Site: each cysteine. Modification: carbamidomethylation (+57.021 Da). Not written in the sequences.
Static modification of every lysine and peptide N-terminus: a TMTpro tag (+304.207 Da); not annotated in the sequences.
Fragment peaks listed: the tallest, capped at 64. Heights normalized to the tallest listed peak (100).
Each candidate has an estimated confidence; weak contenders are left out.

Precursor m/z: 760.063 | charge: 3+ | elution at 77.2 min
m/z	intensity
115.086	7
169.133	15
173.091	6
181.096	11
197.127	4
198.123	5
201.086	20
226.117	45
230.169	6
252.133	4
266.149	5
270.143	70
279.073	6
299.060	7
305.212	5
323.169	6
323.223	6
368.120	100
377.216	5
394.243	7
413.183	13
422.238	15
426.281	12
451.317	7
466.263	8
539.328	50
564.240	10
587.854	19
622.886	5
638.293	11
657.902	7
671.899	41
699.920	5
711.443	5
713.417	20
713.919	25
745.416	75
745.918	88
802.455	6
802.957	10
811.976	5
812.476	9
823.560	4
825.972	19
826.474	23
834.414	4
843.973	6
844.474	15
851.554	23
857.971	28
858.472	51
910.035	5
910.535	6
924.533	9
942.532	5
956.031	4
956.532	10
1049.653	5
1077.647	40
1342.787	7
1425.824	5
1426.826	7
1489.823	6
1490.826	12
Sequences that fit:
  GGKPEPPAM[Oxidation]PQPVPT[Phospho]A, probability 99%
Modified residues: oxidation on M9 and phosphorylation on T15; Calculated mass: 2277.1726 Da; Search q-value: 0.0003
Peak assignments: 368.120 (y3), 564.240 (y5), 851.554 (b3), 426.281 (b3 2+), 1077.647 (b5), 539.328 (b5 2+), 587.854 (b6 2+), 1342.787 (b8), 671.899 (b8 2+), 1489.823 (b9), 745.416 (b9 2+), 857.971 (b11 2+), 956.031 (b13 2+), 173.091 (y2-H3PO4), 270.143 (y3-H3PO4), 466.263 (y5-H3PO4), 1425.824 (b9-CH4SO), 823.560 (a3), 1049.653 (a5), 169.133 (internal PV-CO), 197.127 (internal PV), 198.123 (internal PQ-CO), 226.117 (internal PQ), 266.149 (internal PPA), 279.073 (internal PT[Phospho]), 323.169 (internal PQP), 413.183 (internal PPAM[Oxidation]), 422.238 (internal PQPV), 638.293 (internal PPAM[Oxidation]PQ), 305.212 (cleaved tag), 745.918 (b9 2+ M+1), 858.472 (b11 2+ M+1), 1426.826 (b9-CH4SO M+1)

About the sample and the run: The sample: fraction: 1. Peptides were produced with trypsin as the protease. For these spectra the fragmentation method was HCD.